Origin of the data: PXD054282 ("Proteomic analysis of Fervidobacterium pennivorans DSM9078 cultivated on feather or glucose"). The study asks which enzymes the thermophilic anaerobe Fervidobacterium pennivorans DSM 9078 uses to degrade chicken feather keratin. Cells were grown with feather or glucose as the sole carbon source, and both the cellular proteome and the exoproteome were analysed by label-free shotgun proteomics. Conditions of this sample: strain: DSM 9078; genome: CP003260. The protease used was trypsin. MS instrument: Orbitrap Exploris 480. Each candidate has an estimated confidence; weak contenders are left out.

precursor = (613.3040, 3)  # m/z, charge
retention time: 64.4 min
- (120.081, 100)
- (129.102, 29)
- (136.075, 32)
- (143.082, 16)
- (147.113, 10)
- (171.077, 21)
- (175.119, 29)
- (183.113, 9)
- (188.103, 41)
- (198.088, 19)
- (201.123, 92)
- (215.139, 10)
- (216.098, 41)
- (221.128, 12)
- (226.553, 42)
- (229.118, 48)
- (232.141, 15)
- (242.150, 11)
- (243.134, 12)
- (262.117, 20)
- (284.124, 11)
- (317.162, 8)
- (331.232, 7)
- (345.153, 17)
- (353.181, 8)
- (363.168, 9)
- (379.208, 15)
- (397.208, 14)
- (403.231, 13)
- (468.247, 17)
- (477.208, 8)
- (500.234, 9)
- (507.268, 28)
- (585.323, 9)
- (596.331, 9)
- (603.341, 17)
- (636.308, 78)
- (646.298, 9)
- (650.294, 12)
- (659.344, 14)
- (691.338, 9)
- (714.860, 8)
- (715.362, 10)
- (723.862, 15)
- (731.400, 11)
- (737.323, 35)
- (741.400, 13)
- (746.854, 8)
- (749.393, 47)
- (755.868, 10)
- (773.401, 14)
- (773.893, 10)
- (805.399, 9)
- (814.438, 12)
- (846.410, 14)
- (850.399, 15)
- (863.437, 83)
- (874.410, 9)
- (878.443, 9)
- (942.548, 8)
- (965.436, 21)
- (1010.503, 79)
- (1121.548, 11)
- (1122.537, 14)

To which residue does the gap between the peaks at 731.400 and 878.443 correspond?
Between the peaks lies a gap of 147.043, matching methionine (M) with oxidation, for which the residue mass is 147.035.

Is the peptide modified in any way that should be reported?
Yep: oxidation on M5 and oxidation on M9.

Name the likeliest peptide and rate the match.
- DLVEM[+15.9949]VEKM[+15.9949]QSIVER | 0.99

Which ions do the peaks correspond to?
175.119 [y1], 201.123 [a2], 229.118 [b2], 403.231 [y3], 603.341 [y5], 659.344 [y11-CH4SO(2+)], 691.338 [y11(2+)], 723.862 [y12-CH4SO(2+)], 731.400 [y6], 746.854 [y12-H2O(2+)], 755.868 [y12(2+)], 773.401 [y13-CH4SO(2+)], 805.399 [y13(2+)], 814.438 [y7-CH4SO], 878.443 [y7]

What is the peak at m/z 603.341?
The identity of the m/z 603.341 peak is y5: the last 5 residues (SIVER), charge 1+.

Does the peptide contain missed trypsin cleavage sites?
Missed after K8; count 1.

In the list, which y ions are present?
y1, y3, y5, y6, y7, y11, y12 and y13.

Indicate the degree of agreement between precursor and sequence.
The calculated m/z is 613.3060, so the error is -3.2 ppm.